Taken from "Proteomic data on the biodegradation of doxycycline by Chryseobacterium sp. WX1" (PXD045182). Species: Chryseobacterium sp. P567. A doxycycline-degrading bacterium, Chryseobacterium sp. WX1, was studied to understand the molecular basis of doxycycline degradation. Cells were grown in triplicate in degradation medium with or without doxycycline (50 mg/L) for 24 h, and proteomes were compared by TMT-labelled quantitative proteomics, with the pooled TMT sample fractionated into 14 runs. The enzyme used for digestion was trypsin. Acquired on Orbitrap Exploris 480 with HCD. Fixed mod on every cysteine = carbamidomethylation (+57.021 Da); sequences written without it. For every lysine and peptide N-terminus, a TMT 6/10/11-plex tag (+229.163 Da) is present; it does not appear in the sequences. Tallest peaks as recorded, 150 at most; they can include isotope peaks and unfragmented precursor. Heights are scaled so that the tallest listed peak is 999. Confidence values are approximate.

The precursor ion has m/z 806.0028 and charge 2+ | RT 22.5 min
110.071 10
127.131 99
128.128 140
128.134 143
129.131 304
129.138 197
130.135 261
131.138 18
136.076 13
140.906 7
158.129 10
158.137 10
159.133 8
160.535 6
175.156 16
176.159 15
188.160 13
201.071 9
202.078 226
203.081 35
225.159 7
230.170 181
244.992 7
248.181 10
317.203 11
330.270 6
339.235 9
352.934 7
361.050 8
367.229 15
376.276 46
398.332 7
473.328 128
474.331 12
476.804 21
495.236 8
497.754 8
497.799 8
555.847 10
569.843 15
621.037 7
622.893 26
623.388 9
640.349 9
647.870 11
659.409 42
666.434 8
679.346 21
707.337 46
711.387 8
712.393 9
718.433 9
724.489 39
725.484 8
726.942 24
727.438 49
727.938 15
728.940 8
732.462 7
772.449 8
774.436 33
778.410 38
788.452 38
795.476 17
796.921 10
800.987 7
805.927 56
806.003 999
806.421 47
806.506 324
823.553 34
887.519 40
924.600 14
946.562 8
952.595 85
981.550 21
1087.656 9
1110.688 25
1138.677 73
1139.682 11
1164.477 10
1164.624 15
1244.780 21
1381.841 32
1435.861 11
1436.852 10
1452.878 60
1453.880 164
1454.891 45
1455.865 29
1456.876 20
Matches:
* HKVEWPK - almost certain
Modifications: only the fixed ones; Calculated monoisotopic mass: 1609.9913 Da; Mass error: -0.1 ppm; Backbone bonds with an ion: 6 of 6; Observed mass: 1609.991 Da
Annotated peaks:
y1 376.276
y2 473.328
y3 659.409
y4 788.452
y5 887.519
y6 1244.780
y6^2 622.893
b1 367.229
b2 724.489
b3 823.553
b4 952.595
b4^2 476.804
b5 1138.677
b5^2 569.843
a1 339.235
a4 924.600
a5 1110.688
p^2 806.003
H immonium 110.071
intact tag 230.170
reporter ion 127.131
reporter ion 128.128
reporter ion 128.134
reporter ion 129.131
reporter ion 129.138
reporter ion 130.135
reporter ion 131.138
y2 iso1 474.331
p^2 iso1 806.506
b5 iso1 1139.682